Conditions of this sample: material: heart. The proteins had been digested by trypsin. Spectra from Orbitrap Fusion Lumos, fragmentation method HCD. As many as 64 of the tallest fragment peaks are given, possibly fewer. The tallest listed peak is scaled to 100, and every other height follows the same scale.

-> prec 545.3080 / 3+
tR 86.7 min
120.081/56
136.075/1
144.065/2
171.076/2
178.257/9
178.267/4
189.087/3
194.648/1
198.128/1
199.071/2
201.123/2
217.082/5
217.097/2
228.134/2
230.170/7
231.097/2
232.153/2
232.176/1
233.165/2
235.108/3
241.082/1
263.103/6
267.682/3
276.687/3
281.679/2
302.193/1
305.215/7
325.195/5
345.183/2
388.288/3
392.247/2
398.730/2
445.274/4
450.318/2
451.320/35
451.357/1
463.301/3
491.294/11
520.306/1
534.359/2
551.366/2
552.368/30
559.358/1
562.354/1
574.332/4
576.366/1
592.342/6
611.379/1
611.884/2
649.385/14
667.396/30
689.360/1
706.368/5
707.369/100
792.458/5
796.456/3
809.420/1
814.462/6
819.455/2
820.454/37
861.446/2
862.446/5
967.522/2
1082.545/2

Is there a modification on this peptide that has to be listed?
Yes. Mods: a TMTpro tag on the N-terminus and a TMTpro tag on K8.

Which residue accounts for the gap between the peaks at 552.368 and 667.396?
Gap of 115.028 observed, consistent with residue mass 115.027 for aspartate (D).

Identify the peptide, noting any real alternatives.
[+304.2071]-WTDLFDTK[+304.2071]
Confidence: 0.99

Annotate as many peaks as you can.
120.081 immonium F; 189.087 internal-TD-CO; 199.071 internal-TD-H2O; 217.082 internal-TD; 235.108 internal-FD-CO; 263.103 internal-FD; 267.682 y2-H2O++; 276.687 y2++; 305.215 tag ion; 325.195 y3-H2O++; 398.730 y4-H2O++; 451.320 y1; 463.301 a1; 491.294 b1; 534.359 y2-H2O; 552.368 y2; 574.332 b2-H2O; 592.342 b2; 649.385 y3-H2O; 667.396 y3; 689.360 b3-H2O; 707.369 b3; 792.458 a4; 796.456 y4-H2O; 814.462 y4; 820.454 b4; 967.522 b5; 1082.545 b6